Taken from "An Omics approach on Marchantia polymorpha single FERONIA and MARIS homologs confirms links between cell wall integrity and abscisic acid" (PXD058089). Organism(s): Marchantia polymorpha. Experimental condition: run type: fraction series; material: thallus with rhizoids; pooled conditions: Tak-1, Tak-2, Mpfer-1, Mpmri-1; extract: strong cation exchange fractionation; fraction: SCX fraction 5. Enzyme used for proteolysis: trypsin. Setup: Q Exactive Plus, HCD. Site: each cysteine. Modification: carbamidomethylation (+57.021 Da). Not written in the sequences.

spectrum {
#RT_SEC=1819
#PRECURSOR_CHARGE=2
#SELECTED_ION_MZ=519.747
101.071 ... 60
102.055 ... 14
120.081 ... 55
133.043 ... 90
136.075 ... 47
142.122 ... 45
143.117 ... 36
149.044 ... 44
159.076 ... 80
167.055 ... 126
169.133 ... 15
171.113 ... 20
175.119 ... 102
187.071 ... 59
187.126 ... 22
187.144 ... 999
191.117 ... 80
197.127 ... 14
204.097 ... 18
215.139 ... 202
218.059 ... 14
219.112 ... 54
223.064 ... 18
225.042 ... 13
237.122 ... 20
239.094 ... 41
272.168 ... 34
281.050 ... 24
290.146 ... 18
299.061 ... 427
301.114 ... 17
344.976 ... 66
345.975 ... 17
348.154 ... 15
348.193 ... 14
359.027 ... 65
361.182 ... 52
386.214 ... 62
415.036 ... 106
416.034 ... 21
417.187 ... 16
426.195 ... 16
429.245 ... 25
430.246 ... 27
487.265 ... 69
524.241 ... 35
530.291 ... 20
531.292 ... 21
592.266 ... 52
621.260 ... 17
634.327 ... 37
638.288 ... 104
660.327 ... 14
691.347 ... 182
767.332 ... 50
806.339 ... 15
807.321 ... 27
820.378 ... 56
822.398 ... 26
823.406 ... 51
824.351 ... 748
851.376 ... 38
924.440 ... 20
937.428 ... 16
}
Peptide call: TLGENYADR, firm
Modified residues: none
Molecular formula: C43H67N13O17
Calculated mass: 1037.4778 Da
Bonds covered: 8 of 8
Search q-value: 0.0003
Residues whose order the peaks leave open: none
Identified fragments: 175.119 is y1 | 290.146 is y2 | 361.182 is y3 | 524.241 is y4 | 638.288 is y5 | 767.332 is y6 | 824.351 is y7 | 937.428 is y8 | 215.139 is b2 | 621.260 is y5-NH3 | 806.339 is y7-H2O | 807.321 is y7-NH3 | 197.127 is b2-H2O | 187.144 is a2 | 143.117 is internal LG-CO | 159.076 is internal GE-CO | 171.113 is internal LG | 187.071 is internal GE | 301.114 is internal GEN | 102.055 is imm. E | 136.075 is imm. Y